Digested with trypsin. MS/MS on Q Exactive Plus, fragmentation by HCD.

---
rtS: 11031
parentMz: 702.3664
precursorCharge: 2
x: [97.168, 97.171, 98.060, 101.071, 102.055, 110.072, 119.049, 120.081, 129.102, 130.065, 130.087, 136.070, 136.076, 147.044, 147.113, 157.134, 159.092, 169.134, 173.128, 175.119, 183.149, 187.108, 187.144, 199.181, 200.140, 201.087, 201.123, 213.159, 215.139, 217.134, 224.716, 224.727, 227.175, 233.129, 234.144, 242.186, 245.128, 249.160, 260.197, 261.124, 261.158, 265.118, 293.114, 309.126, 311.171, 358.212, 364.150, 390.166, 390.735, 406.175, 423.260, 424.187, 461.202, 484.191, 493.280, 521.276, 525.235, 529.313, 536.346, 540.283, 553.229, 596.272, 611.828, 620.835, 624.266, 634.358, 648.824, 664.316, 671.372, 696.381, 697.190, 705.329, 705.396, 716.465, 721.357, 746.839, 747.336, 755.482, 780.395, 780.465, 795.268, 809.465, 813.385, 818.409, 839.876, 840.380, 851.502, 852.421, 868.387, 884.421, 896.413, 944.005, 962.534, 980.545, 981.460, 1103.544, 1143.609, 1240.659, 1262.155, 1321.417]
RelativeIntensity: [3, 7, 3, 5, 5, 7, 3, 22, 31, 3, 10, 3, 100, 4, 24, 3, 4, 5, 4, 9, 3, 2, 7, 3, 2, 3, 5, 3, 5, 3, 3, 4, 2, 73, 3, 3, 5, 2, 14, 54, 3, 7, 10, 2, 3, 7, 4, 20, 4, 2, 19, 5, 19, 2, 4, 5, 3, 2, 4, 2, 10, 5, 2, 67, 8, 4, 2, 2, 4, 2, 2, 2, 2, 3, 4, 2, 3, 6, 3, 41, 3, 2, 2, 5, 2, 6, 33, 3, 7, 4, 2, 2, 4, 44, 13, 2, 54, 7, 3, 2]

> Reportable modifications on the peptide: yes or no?
No modifications to list.

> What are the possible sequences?
YPYEAPFIYLK
Match confidence: 99%

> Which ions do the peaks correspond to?
| m/z | ion |
|---|---|
| 102.06 | E immonium |
| 120.08 | F immonium |
| 129.10 | y1-H2O |
| 130.09 | y1-NH3 |
| 136.08 | Y immonium |
| 147.11 | y1 |
| 201.09 | int. EA |
| 217.13 | int. PF-CO |
| 233.13 | a2 |
| 242.19 | y2-H2O |
| 245.13 | int. PF |
| 260.20 | y2 |
| 261.12 | b2 |
| 261.16 | int. FI |
| 265.12 | int. YE-CO |
| 293.11 | int. YE |
| 358.21 | int. PFI |
| 364.15 | int. YEA |
| 390.17 | int. PYE |
| 390.74 | y6++ |
| 406.18 | b3-H2O |
| 423.26 | y3 |
| 424.19 | b3 |
| 461.20 | int. PYEA |
| 521.28 | int. PFIY |
| 525.24 | a4 |
| 536.35 | y4 |
| 553.23 | b4 |
| 596.27 | a5 |
| 611.83 | y10-H2O++ |
| 620.84 | y10++ |
| 624.27 | b5 |
| 634.36 | int. PFIYL |
| 705.33 | int. PYEAPF |
| 780.47 | y6 |
| 851.50 | y7 |
| 868.39 | b7 |
| 962.53 | y8-H2O |
| 980.55 | y8 |
| 1143.61 | y9 |
| 1240.66 | y10 |

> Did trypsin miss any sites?
None.